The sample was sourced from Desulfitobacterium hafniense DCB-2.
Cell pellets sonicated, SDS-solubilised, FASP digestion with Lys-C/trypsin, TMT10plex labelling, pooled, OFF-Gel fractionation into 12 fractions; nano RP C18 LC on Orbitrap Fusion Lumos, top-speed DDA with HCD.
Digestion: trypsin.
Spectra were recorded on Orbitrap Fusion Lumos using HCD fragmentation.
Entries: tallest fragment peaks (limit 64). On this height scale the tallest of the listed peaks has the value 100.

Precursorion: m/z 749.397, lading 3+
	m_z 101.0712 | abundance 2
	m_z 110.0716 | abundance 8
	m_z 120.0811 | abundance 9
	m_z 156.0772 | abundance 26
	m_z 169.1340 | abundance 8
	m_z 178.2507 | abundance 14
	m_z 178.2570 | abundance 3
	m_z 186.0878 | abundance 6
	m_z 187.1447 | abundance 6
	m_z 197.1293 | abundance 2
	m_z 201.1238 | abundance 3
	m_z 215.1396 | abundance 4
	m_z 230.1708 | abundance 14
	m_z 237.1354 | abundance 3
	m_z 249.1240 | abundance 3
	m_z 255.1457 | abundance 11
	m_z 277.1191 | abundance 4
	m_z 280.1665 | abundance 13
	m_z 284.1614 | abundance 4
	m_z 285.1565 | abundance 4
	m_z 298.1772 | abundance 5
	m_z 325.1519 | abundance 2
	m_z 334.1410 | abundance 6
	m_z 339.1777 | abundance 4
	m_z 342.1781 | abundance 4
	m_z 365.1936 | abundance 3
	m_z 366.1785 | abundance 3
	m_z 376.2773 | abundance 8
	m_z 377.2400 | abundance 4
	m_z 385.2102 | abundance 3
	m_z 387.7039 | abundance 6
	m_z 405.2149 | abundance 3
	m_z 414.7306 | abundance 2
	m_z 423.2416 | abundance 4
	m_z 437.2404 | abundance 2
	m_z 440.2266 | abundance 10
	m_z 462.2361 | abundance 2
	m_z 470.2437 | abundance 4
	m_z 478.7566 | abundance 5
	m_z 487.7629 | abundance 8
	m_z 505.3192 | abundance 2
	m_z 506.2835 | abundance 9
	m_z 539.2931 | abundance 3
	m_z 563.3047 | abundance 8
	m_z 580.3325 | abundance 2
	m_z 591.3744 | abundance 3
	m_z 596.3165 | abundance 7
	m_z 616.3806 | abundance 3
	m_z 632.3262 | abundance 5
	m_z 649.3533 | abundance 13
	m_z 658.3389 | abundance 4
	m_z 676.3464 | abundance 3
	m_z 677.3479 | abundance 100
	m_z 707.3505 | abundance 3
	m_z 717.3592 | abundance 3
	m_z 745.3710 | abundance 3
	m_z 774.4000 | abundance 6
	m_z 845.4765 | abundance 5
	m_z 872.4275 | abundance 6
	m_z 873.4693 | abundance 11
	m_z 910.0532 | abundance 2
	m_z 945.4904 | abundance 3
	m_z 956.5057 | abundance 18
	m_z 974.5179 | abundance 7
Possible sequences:
* (tmt)-FEGNPVTLSTVFEGVGQVH, 99%
Calculated mass: 2245.1582 Da
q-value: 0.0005
Observed mass: 2245.169 Da
Specificity: one end was not made by the enzyme
Marked peaks:
y1	156.0772
y2	255.1457
y4	440.2266
y5	539.2931
y6	596.3165
y8	872.4275
b1	377.2400
b2	506.2835
b3	563.3047
b4	677.3479
b5	774.4000
b6	873.4693
b7	974.5179
y2-H2O	237.1354
y3-H2O	365.1936
y3-NH3	366.1785
y7-H2O	707.3505
b7-H2O	956.5057
a4	649.3533
a6	845.4765
internal PV-CO	169.1340
internal GQ	186.0878
internal TL-CO	187.1447
internal PV	197.1293
internal VT	201.1238
internal TL	215.1396
internal FE-CO	249.1240
internal FE	277.1191
internal PVT-H2O	280.1665
internal VGQ	285.1565
internal PVT	298.1772
internal FEG	334.1410
internal GVGQ	342.1781
Q immonium	101.0712
H immonium	110.0716
F immonium	120.0811
intact tag	230.1708